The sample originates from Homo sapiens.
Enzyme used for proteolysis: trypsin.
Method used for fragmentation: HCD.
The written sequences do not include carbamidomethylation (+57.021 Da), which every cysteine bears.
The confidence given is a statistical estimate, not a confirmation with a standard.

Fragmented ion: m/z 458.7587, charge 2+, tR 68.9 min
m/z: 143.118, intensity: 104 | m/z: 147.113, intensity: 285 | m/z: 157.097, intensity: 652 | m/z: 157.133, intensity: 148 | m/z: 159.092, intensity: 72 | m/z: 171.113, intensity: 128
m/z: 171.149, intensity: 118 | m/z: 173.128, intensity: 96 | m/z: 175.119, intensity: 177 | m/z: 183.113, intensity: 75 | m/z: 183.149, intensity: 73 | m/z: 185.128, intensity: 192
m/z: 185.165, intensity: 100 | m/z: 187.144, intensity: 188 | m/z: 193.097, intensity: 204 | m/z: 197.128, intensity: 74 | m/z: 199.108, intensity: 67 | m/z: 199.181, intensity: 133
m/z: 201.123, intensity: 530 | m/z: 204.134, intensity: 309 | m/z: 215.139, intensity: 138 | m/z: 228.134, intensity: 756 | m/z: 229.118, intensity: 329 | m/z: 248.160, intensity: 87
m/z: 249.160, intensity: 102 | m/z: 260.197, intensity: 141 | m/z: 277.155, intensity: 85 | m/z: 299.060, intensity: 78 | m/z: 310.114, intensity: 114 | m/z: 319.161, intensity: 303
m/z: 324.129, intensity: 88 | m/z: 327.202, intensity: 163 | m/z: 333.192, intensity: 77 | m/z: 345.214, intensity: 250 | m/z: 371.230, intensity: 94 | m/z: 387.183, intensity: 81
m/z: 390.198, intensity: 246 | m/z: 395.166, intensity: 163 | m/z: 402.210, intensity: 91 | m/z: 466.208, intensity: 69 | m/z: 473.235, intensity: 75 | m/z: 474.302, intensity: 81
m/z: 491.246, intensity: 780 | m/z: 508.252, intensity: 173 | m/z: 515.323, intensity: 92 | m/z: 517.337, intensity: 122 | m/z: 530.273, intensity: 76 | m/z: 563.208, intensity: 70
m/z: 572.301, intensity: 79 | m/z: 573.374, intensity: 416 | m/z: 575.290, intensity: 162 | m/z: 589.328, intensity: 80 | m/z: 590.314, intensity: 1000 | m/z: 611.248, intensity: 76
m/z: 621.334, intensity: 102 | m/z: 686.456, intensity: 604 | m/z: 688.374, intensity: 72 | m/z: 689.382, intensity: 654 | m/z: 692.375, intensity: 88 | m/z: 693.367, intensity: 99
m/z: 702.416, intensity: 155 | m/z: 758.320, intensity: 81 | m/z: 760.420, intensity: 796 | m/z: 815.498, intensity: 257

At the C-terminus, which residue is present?
That is lysine (K).

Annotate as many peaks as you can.
143.118 (int. AV-CO) | 147.113 (y1) | 157.097 (b1) | 171.113 (int. AV) | 173.128 (int. VT-CO) | 183.113 (int. VT-H2O) | 201.123 (int. VT) | 204.134 (y2) | 228.134 (b2) | 319.161 (y3) | 327.202 (b3) | 371.230 (int. AVVT) | 390.198 (y4) | 473.235 (y5-H2O) | 491.246 (y5) | 572.301 (y6-H2O) | 590.314 (y6) | 689.382 (y7) | 760.420 (y8)

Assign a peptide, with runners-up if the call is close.
[Carbamyl]-IAVVTADGK
Estimated confidence: 99%

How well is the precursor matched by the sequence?
The expected m/z is 458.7585, making the error +0.3 ppm.

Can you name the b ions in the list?
b1, b2 and b3.

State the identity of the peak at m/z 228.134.
The signal at m/z 228.134 is annotated b2: the first 2 residues (IA), charge 1+.

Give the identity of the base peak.
You are looking at y6 at m/z 590.314, which corresponds to the last 6 residues (VTADGK), charge 1+.